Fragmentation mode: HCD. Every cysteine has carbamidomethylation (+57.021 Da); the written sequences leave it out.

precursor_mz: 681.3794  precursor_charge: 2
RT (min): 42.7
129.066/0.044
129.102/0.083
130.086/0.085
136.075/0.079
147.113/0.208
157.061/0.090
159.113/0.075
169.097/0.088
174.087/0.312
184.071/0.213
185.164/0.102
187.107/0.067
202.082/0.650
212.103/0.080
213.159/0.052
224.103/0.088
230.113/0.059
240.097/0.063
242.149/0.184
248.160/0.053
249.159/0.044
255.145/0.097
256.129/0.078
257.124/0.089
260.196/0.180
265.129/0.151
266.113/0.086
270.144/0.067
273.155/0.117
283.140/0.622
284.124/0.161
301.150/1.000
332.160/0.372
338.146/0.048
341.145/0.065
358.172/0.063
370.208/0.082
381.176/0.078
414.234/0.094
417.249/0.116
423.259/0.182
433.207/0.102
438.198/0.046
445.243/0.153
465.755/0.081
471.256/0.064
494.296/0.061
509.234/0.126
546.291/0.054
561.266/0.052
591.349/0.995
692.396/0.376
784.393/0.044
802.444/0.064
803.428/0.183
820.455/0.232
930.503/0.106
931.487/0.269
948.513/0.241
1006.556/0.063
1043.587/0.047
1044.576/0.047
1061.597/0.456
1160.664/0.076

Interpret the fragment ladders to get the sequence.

At charge 2+, a precursor m/z of 681.3794 gives a neutral mass of 1360.744 Da.

y series, read from the C-terminus, beginning at water plus a proton (19.018):
y1 147.113: +128.095 = K
y2 260.196: +113.083 = L/I
y3 423.259: +163.063 = Y
y4 494.296: +71.037 = A
y5 591.349: +97.053 = P
y6 692.396: +101.047 = T
y7 820.455: +128.059 = Q
y8 948.513: +128.058 = Q
y9 1061.597: +113.084 = L/I
y10 1160.664: +99.067 = V
Interval from the last y ion to the full peptide (MH+): 201.09 = possibly N + S (order not shown)

With a proton (1.007) as the starting point, the b ladder from the N-terminus reads:
b2 202.082: +201.075 = possibly N + S (order not shown)
b3 301.150: +99.068 = V
b4 414.234: +113.084 = L/I

Reading, N- to C-terminus: (201.075 Da)VLQQTPAYLK (unresolved stretches are given as masses). L = Leu or Ile.

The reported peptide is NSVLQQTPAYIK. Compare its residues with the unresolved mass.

201.075: NS, 201.075 by calculation
Calculated mass 1360.735 Da; observed 1360.744 Da.

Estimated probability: 0.99
Peaks accounted for:
129.102  y(1)-18
130.086  y(1)-17
136.075  Y immonium
147.113  y(1)
159.113  int. SV-28
169.097  int. PA
174.087  a(2)
184.071  b(2)-18
185.164  int. VL-28
187.107  int. SV
202.082  b(2)
212.103  int. QT-18
213.159  int. VL
230.113  int. QT
242.149  int. LQ
257.124  int. QQ
260.196  y(2)
270.144  int. TPA
273.155  a(3)
283.140  b(3)-18
284.124  b(3)-17
301.150  b(3)
332.160  int. PAY
358.172  int. QQT
370.208  int. LQQ
414.234  b(4)
423.259  y(3)
433.207  int. TPAY
445.243  int. PAYI
465.755  y(8)-18^2
471.256  int. LQQT
494.296  y(4)
591.349  y(5)
692.396  y(6)
802.444  y(7)-18
803.428  y(7)-17
820.455  y(7)
930.503  y(8)-18
931.487  y(8)-17
948.513  y(8)
1043.587  y(9)-18
1044.576  y(9)-17
1061.597  y(9)
1160.664  y(10)